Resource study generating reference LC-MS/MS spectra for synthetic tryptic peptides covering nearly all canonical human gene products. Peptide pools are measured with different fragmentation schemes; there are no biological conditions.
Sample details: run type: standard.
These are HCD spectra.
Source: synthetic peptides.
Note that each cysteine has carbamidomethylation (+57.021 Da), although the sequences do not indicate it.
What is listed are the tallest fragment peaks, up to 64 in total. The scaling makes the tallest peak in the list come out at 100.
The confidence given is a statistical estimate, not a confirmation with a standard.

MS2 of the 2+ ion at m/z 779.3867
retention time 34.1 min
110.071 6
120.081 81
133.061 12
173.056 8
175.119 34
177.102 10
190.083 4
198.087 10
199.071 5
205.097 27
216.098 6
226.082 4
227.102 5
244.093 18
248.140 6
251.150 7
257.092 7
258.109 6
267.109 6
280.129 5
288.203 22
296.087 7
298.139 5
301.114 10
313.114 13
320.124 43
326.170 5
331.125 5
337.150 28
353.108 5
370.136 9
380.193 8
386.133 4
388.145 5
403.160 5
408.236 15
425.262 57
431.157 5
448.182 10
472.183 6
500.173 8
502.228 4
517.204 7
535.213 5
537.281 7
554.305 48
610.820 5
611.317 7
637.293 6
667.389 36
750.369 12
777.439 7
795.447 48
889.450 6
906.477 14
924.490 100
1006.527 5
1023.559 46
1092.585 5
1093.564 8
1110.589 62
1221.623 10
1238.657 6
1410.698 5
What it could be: {"FGDQSVEQIEHLR": 0.99}
PTMs: none
Molecular formula: C67H104N20O23
Calculated monoisotopic mass: 1556.7583 Da
Precursor mass error: +0.3 ppm
Bond coverage: 12 of 12
Measured neutral mass: 1556.759 Da
Assignments:
110.071 6 imm H
120.081 81 imm F
133.061 12 none
173.056 8 int GD
175.119 34 y1
177.102 10 a2
190.083 4 none
198.087 10 int QS-H2O
199.071 5 none
205.097 27 b2
216.098 6 int QS
226.082 4 none
227.102 5 none
244.093 18 int DQ
248.140 6 none
251.150 7 int HL
257.092 7 none
258.109 6 int EQ
267.109 6 int EH
280.129 5 none
288.203 22 y2
296.087 7 none
298.139 5 none
301.114 10 int GDQ
313.114 13 int DQS-H2O
320.124 43 b3
326.170 5 none
331.125 5 int DQS
337.150 28 none
353.108 5 none
370.136 9 none
380.193 8 int IEH
386.133 4 none
388.145 5 int GDQS
403.160 5 none
408.236 15 y3-NH3
425.262 57 y3
431.157 5 b4-NH3
448.182 10 b4
472.183 6 none
500.173 8 none
502.228 4 none
517.204 7 b5-H2O
535.213 5 b5
537.281 7 y4-NH3
554.305 48 y4
610.820 5 y10-H2O(2+)
611.317 7 y10-NH3(2+)
637.293 6 none
667.389 36 y5
750.369 12 none
777.439 7 y6-H2O
795.447 48 y6
889.450 6 none
906.477 14 y7-H2O
924.490 100 y7
1006.527 5 y8-NH3
1023.559 46 y8
1092.585 5 y9-H2O
1093.564 8 y9-NH3
1110.589 62 y9
1221.623 10 y10-NH3
1238.657 6 y10
1410.698 5 y12